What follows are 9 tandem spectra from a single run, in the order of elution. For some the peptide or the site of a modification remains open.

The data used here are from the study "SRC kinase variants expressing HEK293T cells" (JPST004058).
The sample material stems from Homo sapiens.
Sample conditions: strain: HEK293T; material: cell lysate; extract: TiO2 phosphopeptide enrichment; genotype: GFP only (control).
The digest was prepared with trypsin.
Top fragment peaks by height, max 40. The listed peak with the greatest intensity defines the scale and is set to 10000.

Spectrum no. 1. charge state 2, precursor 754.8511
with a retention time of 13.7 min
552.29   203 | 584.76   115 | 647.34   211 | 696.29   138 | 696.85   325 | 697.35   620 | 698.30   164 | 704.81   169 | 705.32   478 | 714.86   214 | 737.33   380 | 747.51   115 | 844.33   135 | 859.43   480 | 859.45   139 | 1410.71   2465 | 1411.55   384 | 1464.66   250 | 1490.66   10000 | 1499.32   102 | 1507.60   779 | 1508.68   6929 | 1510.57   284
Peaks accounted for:
y6: 647.34
y8: 859.43
b5-H3PO4: 552.29
b7-H2O: 844.33
precursor: 1508.68
Best hit: QTPRS[Phospho]PDSTANVR, low, 45%; alternatively QT[Phospho]PRSPDSTANVR, very low, 10%

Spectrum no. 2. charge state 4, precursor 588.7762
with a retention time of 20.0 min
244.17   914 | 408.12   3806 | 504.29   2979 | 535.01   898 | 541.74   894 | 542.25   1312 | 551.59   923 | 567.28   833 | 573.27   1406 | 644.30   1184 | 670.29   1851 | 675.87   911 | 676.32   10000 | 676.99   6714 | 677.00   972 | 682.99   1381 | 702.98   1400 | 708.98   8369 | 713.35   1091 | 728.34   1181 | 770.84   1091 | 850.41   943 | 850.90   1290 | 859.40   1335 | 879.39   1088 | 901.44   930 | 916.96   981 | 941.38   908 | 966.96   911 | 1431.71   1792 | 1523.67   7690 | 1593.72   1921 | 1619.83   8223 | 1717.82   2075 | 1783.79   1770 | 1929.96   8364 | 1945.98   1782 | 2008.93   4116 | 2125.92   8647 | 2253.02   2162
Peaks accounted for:
y2: 244.17
y4: 504.29
y13: 1523.67
y15: 1717.82
y15^2+: 859.40
y15^3+: 573.27
y18^3+: 708.98
y19: 2253.02
y15-H3PO4: 1619.83
y15-H2O^2+: 850.41
y15-NH3^2+: 850.90
y16-NH3^2+: 941.38
Best hit: VKPET[Phospho]PPRQSHSGSIS[Phospho]PYPK, low, 45%; alternatively VKPETPPRQSHS[Phospho]GSIS[Phospho]PYPK, very low, 10%; alternatively VKPET[Phospho]PPRQSHSGS[Phospho]ISPYPK, very low, 10%; alternatively VKPETPPRQSHSGS[Phospho]IS[Phospho]PYPK, very low, 5%

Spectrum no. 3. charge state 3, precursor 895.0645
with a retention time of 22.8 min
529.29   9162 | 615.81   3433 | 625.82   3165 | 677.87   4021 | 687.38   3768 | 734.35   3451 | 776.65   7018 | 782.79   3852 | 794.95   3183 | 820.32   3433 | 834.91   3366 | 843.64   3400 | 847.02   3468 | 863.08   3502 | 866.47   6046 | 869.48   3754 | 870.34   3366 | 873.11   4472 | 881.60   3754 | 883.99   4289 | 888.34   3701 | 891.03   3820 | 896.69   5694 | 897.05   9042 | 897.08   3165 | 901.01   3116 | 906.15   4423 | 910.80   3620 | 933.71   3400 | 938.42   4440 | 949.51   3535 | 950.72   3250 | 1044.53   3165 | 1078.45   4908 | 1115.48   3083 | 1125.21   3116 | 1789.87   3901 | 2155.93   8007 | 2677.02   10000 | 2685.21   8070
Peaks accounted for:
y5: 529.29
y12: 1044.53
b19^2+: 820.32
Best hit: KTGS[Phospho]PGGPGVSGGS[Phospho]PAGGAGGGSSGLPPSTK, very low, 30%; alternatively KTGSPGGPGVS[Phospho]GGS[Phospho]PAGGAGGGSSGLPPSTK, very low, 10%; alternatively KTGS[Phospho]PGGPGVS[Phospho]GGSPAGGAGGGSSGLPPSTK, very low, 5%

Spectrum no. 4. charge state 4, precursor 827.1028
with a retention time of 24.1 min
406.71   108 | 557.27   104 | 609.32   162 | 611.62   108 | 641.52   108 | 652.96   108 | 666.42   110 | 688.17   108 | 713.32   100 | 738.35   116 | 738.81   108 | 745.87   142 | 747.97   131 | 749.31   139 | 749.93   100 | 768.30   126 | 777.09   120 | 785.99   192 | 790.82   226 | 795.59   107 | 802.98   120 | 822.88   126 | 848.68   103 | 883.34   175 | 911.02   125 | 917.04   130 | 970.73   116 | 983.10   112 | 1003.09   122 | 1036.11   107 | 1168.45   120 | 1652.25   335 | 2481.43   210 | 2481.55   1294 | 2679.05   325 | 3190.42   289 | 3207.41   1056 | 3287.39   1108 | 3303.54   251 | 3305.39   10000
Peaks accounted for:
y5: 557.27
y20^3+: 785.99
y23: 2679.05
b24^3+: 917.04
b6-H2O: 609.32
b14-H3PO4^2+: 745.87
precursor: 3305.39
Best hit: EAVVDLHADDSRIS[Phospho]EDETERNGDDGTHDK, very low, 30%; alternatively EAVVDLHADDS[Phospho]RISEDETERNGDDGTHDK, very low, 25%

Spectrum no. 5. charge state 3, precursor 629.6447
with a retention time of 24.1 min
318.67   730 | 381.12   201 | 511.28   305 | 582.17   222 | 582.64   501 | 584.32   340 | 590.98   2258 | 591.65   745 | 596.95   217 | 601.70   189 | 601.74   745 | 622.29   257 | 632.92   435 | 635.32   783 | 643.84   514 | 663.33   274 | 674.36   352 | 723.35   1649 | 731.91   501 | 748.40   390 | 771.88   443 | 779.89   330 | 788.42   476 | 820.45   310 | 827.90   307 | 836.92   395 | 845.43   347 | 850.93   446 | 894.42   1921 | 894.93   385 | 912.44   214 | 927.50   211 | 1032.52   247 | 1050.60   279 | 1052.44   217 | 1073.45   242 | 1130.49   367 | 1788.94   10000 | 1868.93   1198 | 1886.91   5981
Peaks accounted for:
y11^2+: 723.35
y12^2+: 779.89
y13^2+: 836.92
y14^2+: 894.42
b9: 1130.49
y8-H3PO4: 927.50
y11-H3PO4^2+: 674.36
y13-H2O^2+: 827.90
b7-NH3: 845.43
b9-H3PO4: 1032.52
precursor: 1886.91
Best hit: VDNLTYRTS[Phospho]PDTLRR, medium, 70%; alternatively VDNLTYRT[Phospho]SPDTLRR, very low, 10%

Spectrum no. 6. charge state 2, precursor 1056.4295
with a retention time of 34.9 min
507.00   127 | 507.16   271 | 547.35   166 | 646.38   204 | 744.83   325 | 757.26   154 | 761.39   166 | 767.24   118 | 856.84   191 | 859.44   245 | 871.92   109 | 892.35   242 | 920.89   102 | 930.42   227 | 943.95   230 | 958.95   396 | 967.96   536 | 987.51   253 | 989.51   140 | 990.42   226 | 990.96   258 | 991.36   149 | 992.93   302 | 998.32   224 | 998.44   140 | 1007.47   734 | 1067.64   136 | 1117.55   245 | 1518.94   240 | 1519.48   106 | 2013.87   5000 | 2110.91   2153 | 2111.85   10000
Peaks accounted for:
y5: 646.38
y6: 761.39
y8: 987.51
y15-NH3^2+: 920.89
precursor: 2111.85
Best hit: S[Phospho]SQGS[Phospho]EFLEEPDKLEEK, very low, 25%; alternatively S[Phospho]S[Phospho]QGSEFLEEPDKLEEK, very low, 20%; alternatively SS[Phospho]QGS[Phospho]EFLEEPDKLEEK, very low, 10%

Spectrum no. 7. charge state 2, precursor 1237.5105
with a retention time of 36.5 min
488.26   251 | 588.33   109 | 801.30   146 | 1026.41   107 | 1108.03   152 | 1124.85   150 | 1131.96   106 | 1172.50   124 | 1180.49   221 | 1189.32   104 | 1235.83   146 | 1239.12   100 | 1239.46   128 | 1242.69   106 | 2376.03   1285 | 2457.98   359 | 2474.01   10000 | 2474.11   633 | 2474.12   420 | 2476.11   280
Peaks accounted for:
y5: 588.33
y19^2+: 1131.96
y20^2+: 1180.49
b8: 1026.41
precursor: 2474.01
Best hit: NPY[Phospho]LLSEEEDDDVDGDVNVEK, very low, 30%; alternatively NPYLLS[Phospho]EEEDDDVDGDVNVEK, very low, 25%

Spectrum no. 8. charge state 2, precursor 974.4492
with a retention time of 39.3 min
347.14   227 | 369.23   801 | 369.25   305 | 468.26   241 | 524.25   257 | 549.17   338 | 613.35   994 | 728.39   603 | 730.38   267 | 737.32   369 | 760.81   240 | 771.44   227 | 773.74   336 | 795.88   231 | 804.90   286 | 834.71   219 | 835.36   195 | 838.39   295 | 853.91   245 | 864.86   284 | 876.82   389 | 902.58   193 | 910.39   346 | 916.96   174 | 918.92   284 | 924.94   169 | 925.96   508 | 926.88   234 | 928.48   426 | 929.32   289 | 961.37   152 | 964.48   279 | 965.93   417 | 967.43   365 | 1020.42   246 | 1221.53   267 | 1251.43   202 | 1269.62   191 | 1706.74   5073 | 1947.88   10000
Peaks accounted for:
y3: 369.23
y5: 613.35
y6: 728.39
y8: 928.48
y15: 1706.74
b9: 1020.42
y15-H3PO4^2+: 804.90
precursor-NH3^2+: 965.93
precursor: 1947.88
Best hit: LQPSSS[Phospho]PENSLDPFPPR, medium, 65%; alternatively LQPSS[Phospho]SPENSLDPFPPR, very low, 20%; alternatively LQPS[Phospho]SSPENSLDPFPPR, very low, 5%
Organism: Homo sapiens

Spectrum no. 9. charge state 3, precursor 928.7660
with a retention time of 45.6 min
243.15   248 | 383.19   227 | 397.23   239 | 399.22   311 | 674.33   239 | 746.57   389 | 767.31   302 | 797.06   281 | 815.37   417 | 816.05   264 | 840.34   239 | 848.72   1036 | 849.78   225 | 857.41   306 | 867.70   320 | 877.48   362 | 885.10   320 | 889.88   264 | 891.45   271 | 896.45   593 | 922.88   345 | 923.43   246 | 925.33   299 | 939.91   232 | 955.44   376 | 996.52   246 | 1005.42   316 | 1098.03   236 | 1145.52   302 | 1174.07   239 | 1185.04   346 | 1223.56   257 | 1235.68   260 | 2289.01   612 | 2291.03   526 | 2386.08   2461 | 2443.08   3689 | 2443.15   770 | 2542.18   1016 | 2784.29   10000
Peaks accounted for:
y7: 857.41
y15^2+: 939.91
y19: 2289.01
y20: 2386.08
y21: 2443.08
y22: 2542.18
b4: 399.22
y20-NH3^2+: 1185.04
b12-H2O: 1235.68
b17-H2O^2+: 955.44
precursor: 2784.29
Best hit: ELVGPPLAETVFT[Phospho]PKTS[Phospho]PENVQDR, low, 40%; alternatively ELVGPPLAETVFTPKT[Phospho]S[Phospho]PENVQDR, very low, 20%; alternatively ELVGPPLAET[Phospho]VFTPKTS[Phospho]PENVQDR, very low, 15%; alternatively ELVGPPLAETVFT[Phospho]PKT[Phospho]SPENVQDR, very low, 5%
Organism: Homo sapiens